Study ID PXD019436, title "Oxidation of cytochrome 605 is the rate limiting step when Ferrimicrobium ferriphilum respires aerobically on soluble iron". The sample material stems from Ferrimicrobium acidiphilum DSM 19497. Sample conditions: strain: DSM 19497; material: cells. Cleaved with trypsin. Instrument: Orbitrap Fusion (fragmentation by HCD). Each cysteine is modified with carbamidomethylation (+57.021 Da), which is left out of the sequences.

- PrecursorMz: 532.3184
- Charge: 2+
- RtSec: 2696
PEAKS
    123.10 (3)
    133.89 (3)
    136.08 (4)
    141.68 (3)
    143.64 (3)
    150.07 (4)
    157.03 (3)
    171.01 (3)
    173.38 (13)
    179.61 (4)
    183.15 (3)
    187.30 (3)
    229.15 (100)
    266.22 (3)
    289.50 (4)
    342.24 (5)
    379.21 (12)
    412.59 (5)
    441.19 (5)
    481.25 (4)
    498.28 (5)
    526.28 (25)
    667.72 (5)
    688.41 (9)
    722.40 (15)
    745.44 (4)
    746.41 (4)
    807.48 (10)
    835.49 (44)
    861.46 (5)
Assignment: LQHFPVLPL
Chance of being right: 95%
Mods: none | Formula: C53H82N12O11 | Calculated monoisotopic mass: 1062.6226 Da | Mass error: -0.3 ppm | Matched intensity: 65% | Cleavages seen: 4 of 8 | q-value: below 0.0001 | Organism: Ferrimicrobium acidiphilum | Observed mass: 1062.622 Da | Specificity: one end was not made by the enzyme
Peak labels: 229.15 y2 | 835.49 b7 | 526.28 b4 | 722.40 b6 | 379.21 b3 | 342.24 y3